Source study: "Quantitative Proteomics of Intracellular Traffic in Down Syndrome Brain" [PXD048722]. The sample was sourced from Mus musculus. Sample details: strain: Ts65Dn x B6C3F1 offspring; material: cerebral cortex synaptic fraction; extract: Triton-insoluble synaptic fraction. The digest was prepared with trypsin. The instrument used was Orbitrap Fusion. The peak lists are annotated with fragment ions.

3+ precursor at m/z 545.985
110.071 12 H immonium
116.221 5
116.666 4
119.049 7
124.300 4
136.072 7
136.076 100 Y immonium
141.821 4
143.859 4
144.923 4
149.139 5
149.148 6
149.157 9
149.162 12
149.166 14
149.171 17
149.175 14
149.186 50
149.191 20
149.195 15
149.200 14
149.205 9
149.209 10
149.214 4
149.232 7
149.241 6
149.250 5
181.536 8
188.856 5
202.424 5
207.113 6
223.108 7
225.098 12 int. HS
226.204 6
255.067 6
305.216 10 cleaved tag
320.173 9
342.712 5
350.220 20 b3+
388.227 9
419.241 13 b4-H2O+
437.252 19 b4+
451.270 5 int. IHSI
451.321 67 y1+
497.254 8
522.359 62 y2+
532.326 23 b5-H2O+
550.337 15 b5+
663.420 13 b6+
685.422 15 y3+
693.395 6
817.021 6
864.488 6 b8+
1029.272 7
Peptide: VIHSILNSSYAK(+304.21)
P(correct): 0.99
Theoretical neutral mass: 1634.9316 Da
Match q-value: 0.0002